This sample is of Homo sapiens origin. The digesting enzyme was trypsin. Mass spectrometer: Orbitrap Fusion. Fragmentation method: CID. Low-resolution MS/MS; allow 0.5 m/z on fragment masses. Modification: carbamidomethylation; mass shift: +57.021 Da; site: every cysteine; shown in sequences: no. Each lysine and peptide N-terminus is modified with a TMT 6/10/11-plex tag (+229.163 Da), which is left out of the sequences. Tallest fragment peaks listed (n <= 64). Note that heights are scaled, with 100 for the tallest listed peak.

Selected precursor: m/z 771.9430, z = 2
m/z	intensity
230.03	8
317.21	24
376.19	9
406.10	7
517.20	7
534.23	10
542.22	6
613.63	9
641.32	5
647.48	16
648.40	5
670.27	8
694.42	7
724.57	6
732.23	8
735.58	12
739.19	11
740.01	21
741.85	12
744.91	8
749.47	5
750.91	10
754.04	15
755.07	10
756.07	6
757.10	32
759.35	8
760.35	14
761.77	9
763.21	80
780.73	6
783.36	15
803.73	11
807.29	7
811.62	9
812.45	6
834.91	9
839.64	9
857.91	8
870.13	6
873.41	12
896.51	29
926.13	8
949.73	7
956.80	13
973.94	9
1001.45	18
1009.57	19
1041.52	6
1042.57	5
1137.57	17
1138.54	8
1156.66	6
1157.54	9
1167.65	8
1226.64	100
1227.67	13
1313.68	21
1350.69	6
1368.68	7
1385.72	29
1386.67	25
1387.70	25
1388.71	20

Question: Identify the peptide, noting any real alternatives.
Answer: SPQQLLLQGSSR
Conf.: 99%
Could also be: none

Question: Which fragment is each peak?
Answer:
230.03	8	n/a
317.21	24	b1
376.19	9	n/a
406.10	7	y4
517.20	7	y5-17
534.23	10	y5
542.22	6	b3
613.63	9	n/a
641.32	5	n/a
647.48	16	n/a
648.40	5	n/a
670.27	8	b4
694.42	7	n/a
724.57	6	n/a
732.23	8	n/a
735.58	12	n/a
739.19	11	n/a
740.01	21	n/a
741.85	12	n/a
744.91	8	n/a
749.47	5	n/a
750.91	10	n/a
754.04	15	n/a
755.07	10	n/a
756.07	6	n/a
757.10	32	n/a
759.35	8	n/a
760.35	14	y7
761.77	9	n/a
763.21	80	p-18(2+)
780.73	6	n/a
783.36	15	b5
803.73	11	n/a
807.29	7	n/a
811.62	9	n/a
812.45	6	n/a
834.91	9	n/a
839.64	9	n/a
857.91	8	n/a
870.13	6	n/a
873.41	12	y8
896.51	29	b6
926.13	8	n/a
949.73	7	n/a
956.80	13	n/a
973.94	9	n/a
1001.45	18	y9
1009.57	19	b7
1041.52	6	n/a
1042.57	5	n/a
1137.57	17	b8
1138.54	8	b8+i
1156.66	6	n/a
1157.54	9	n/a
1167.65	8	n/a
1226.64	100	y11
1227.67	13	y11+i
1313.68	21	n/a
1350.69	6	b11-18
1368.68	7	b11
1385.72	29	n/a
1386.67	25	n/a
1387.70	25	n/a
1388.71	20	n/a